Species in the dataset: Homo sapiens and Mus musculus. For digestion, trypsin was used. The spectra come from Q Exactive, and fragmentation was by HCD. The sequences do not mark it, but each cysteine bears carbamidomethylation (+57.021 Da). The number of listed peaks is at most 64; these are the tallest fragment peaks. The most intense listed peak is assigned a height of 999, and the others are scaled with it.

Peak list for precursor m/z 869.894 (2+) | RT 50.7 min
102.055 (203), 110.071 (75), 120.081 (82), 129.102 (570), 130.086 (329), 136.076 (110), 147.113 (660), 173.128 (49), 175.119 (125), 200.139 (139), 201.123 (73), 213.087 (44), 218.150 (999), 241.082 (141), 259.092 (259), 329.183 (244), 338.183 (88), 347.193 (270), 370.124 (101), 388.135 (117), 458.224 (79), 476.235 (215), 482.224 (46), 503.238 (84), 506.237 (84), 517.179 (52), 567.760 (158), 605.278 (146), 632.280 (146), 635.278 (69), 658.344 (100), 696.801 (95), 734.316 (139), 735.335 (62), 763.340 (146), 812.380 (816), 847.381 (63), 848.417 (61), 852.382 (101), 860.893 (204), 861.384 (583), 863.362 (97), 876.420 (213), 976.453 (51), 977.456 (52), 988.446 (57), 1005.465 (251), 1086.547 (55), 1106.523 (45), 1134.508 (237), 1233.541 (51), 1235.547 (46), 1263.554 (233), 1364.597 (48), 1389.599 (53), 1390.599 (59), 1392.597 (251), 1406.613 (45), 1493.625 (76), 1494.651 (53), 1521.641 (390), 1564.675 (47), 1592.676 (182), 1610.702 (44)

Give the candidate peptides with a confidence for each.
1) N[+0.9840]SFREQLEEEEEAK, confident

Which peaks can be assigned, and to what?
102.055 is Imm-E, 120.081 is Imm-F, 129.102 is y1-H2O, 130.086 is y1-NH3, 147.113 is y1, 200.139 is y2-H2O, 201.123 is y2-NH3, 218.150 is y2, 241.082 is int EE-H2O, 259.092 is int EE, 329.183 is y3-H2O, 347.193 is y3, 370.124 is int EEE-H2O, 388.135 is int EEE, 458.224 is y4-H2O, 476.235 is y4, 503.238 is b8++, 506.237 is b4, 517.179 is int EEEE, 567.760 is b9++, 605.278 is y5, 632.280 is b10++, 635.278 is b5, 696.801 is b11++, 734.316 is y6, 763.340 is b6, 812.380 is y13++, 860.893 is precursor-H2O++, 861.384 is precursor-NH3++, 863.362 is y7, 876.420 is b7, 976.453 is y8, 977.456 is y8 13C, 988.446 is b8-NH3, 1005.465 is b8, 1134.508 is b9, 1233.541 is y10, 1263.554 is b10, 1364.597 is a11, 1392.597 is b11, 1521.641 is b12, 1564.675 is a13, 1592.676 is b13

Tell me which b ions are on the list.
b4, b5, b6, b7, b8, b9, b10, b11, b12 and b13.